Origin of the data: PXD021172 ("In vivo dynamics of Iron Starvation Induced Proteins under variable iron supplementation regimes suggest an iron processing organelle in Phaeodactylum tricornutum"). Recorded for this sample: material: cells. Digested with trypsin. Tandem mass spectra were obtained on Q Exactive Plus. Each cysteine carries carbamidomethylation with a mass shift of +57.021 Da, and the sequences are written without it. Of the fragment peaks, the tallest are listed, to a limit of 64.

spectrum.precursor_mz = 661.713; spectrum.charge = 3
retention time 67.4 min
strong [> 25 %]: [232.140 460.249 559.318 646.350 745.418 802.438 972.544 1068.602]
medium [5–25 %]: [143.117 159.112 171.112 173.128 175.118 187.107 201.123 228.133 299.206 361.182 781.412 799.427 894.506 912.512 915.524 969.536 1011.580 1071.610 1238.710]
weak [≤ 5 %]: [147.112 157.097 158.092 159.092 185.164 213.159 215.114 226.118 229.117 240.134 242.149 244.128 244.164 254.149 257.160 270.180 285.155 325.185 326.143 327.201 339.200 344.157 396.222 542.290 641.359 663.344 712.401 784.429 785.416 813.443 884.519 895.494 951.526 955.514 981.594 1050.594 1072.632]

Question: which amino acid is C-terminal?
Arginine, symbol R.

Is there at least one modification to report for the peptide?
No, none to report.

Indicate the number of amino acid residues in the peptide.
It has 20 residues.

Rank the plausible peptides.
{"VKGNLEASLVGLGVSVVEGR": 0.99}

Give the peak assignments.
175.118 y1; 232.140 y2; 361.182 y3; 460.249 y4; 559.318 y5; 646.350 y6; 745.418 y7; 802.438 y8; 915.524 y9; 972.544 y10; 1071.610 y11; 641.359 b6; 712.401 b7; 799.427 b8; 912.512 b9; 1011.580 b10; 1068.602 b11; 1238.710 b13; 158.092 y1-17; 215.114 y2-17; 344.157 y3-17; 542.290 y5-17; 784.429 y8-18; 785.416 y8-17; 955.514 y10-17; 781.412 b8-18; 894.506 b9-18; 1050.594 b11-18; 884.519 a9; 143.117 int(GL-28); 157.097 int(VG); 159.112 int(VS-28); 171.112 int(GL); 173.128 int(SL-28); 185.164 int(LV-28); 187.107 int(VS); 201.123 int(SL); 213.159 int(LV); 226.118 int(GVS-18); 228.133 int(NL); 229.117 int(VE); 244.128 int(GVS); 270.180 int(LVG); 285.155 int(GNL); 327.201 int(VGLG)

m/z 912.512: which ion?
m/z 912.512 is b9: the first 9 residues (VKGNLEASL), charge 1+.

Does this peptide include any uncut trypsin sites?
No cut occurred after K2, so the count is 1.